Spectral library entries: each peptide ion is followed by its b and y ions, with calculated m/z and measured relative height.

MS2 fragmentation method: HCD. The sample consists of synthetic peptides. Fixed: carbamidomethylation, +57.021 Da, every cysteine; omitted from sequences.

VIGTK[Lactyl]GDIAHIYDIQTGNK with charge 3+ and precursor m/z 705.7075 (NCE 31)
131.0815 13 y2²⁺
147.1128 29 y1
213.1598 64 b2
261.1557 13 y2
270.1812 10 b3
318.1772 25 y3
371.2289 7 b4
419.2249 35 y4
464.2609 2 b9²⁺
547.2834 14 y5
571.3450 1 b5
594.8040 10 y10²⁺
630.3226 17 y11²⁺
660.3675 30 y6
686.8646 7 y12²⁺
743.3934 1 b7
744.3781 7 y13²⁺
772.8888 35 y14²⁺
775.3945 23 y7
784.9196 1 b14²⁺
872.9468 35 y15²⁺
923.4707 15 y16²⁺
927.5146 1 b9
938.4578 41 y8
951.9814 100 y17²⁺
1008.5234 22 y18²⁺
1051.5419 23 y9
1188.6007 14 y10
1259.6378 16 y11
1372.7219 3 y12
1487.7489 1 y13
1544.7704 2 y14
1568.8319 1 b14

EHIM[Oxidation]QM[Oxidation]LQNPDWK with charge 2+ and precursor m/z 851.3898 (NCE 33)
147.1128 20 y1
267.1088 100 b2
333.1921 85 y2
380.1928 48 b3
401.6648 3 b6²⁺
448.2191 10 y3
527.2283 6 b4
545.2719 70 y4
655.2868 6 b5
659.3148 22 y5
786.8685 4 y12²⁺
787.3734 12 y6
802.3222 8 b6
900.4574 12 y7
1043.4648 6 b8
1047.4928 8 y8
1157.5078 11 b9
1175.5514 6 y9
1322.5868 9 y10
1369.5875 5 b11
1435.6708 4 y11

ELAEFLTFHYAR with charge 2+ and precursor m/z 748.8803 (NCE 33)
175.1190 25 y1
243.1339 42 b2
246.1561 9 y2
314.1711 22 b3
397.7008 5 y6²⁺
409.2194 29 y3
443.2137 10 b4
454.2429 5 y7²⁺
527.7771 10 y8²⁺
546.2783 32 y4
590.2820 7 b5
592.2984 4 y9²⁺
627.8170 10 y10²⁺
693.3467 44 y5
794.3944 100 y6
804.4138 2 b7
907.4785 74 y7
1054.5469 87 y8
1183.5895 49 y9
1254.6266 57 y10
1367.7107 2 y11

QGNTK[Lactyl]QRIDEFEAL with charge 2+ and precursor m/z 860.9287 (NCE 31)
132.1019 100 y1
186.0873 34 b2
203.1390 66 y2
300.1302 25 b3
332.1816 9 y3
401.1779 15 b4
479.2500 14 y4
557.2860 18 b9²⁺
601.2940 21 b5
608.2926 7 y5
621.8073 16 b10²⁺
695.3415 15 b11²⁺
729.3526 9 b6
759.8628 20 b12²⁺
768.3887 2 y12²⁺
795.3813 15 b13²⁺
885.4537 11 b7
992.5048 10 y8
998.5378 21 b8
1113.5647 36 b9
1120.5634 13 y9
1242.6073 47 b10
1320.6794 5 y10
1389.6757 14 b11
1421.7271 7 y11
1518.7183 28 b12
1535.7700 1 y12
1592.7915 10 y13

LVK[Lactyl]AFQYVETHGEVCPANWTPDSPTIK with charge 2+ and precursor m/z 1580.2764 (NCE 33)
413.2758 32 b3
458.2973 40 y4
484.3130 19 b4
545.3293 60 y5
757.4091 100 y7
858.4567 12 y8
922.5033 14 b7
1326.6688 20 y12
1673.8534 14 b14

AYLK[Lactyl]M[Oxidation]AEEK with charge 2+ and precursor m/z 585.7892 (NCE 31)
147.1128 39 y1
235.1077 100 b2
276.1554 21 y2
348.1918 8 b3
405.1980 11 y3
412.1969 8 y6²⁺
468.7390 49 y7²⁺
476.2351 19 y4
548.3079 3 b4
550.2706 18 y8²⁺
623.2705 49 y5
695.3433 5 b5
766.3804 2 b6
823.3866 92 y6
936.4706 72 y7
1024.4656 1 b8
1099.5339 2 y8

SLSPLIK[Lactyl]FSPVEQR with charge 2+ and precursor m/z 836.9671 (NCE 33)
175.1190 17 y1
201.1234 20 b2
288.1554 9 b3
303.1775 17 y2
385.2082 5 b4
432.2201 5 y3
498.2922 10 b5
531.2885 2 y4
531.7825 2 y8²⁺
588.3246 4 y9²⁺
611.3763 8 b6
628.3413 31 y5
693.3930 14 y11²⁺
715.3734 46 y6
811.4924 1 b7
862.4418 85 y7
1045.5928 3 b9
1062.5579 100 y8
1175.6418 48 y9
1288.7260 10 y10
1385.7787 23 y11
1472.8108 6 y12

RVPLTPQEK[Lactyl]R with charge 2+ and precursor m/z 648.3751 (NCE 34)
175.1190 57 y1
256.1768 23 b2
375.2350 96 y2
466.3136 13 b4
567.3613 38 b5
729.3890 31 y5
792.4727 17 b7
830.4366 12 y6
921.5153 76 b8
1040.5735 100 y8
1121.6313 17 b9
1139.6418 50 y9

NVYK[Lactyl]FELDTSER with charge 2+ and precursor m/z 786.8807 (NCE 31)
175.1190 24 y1
214.1186 76 b2
304.1616 5 y2
377.1819 32 b3
391.1936 6 y3
492.2412 33 y4
577.2980 6 b4
598.7933 4 y9²⁺
607.2682 23 y5
635.3035 1 b10²⁺
680.3250 5 y10²⁺
720.3522 26 y6
724.3665 3 b5
849.3948 48 y7
853.4091 1 b6
996.4633 100 y8
1182.5677 1 b9
1196.5793 38 y9
1359.6427 49 y10

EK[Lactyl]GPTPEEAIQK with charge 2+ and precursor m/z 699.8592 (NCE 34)
147.1128 21 y1
275.1714 11 y2
330.1660 23 b2
387.1874 11 b3
388.2554 9 y3
407.7189 8 y7²⁺
459.2926 11 y4
506.7691 2 y9²⁺
588.3351 11 y5
717.3777 3 y6
814.4305 100 y7
915.4782 9 y8
940.4258 3 b8
1011.4630 3 b9
1012.5309 18 y9
1069.5524 78 y10

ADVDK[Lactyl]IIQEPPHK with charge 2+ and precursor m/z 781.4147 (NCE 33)
147.1128 6 y1
187.0713 6 b2
284.1717 13 y2
286.1397 6 b3
381.2245 11 y3
401.1667 8 b4
478.2773 100 y4
581.3350 3 y9²⁺
601.2828 25 b5
607.3198 10 y5
638.8484 1 y10²⁺
714.3668 10 b6
735.3784 12 y6
827.4509 3 b7
848.4625 48 y7
961.5466 31 y8
1084.5521 2 b9
1161.6626 8 y9
1276.6896 8 y10